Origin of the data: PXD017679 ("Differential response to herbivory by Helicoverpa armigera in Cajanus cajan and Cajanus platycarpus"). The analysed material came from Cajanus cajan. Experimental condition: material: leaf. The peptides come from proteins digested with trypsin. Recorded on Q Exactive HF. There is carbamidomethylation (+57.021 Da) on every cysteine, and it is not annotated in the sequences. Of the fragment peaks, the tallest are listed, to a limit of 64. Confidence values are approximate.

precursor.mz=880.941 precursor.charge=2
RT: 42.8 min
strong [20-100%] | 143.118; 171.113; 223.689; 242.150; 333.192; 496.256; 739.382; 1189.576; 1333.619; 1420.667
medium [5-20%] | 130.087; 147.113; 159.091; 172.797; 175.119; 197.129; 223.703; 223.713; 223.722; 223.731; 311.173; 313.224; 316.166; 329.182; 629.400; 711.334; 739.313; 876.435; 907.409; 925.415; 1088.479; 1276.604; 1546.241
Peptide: VAAVSGSGQQHGSVYWK [99%]
Modified residues: none; Chemical formula: C78H117N23O24; Bonds covered: 11 of 16; Organism: Cajanus cajan
Explained peaks: 130.087 -> y1-NH3 | 143.118 -> a2 | 147.113 -> y1 | 159.091 -> immonium W | 171.113 -> b2 | 242.150 -> b3 | 316.166 -> y2-NH3 | 329.182 -> internal-AAVS | 333.192 -> y2 | 496.256 -> y3 | 739.382 -> y6 | 876.435 -> y7 | 1189.576 -> y10 | 1276.604 -> y11 | 1333.619 -> y12 | 1420.667 -> y13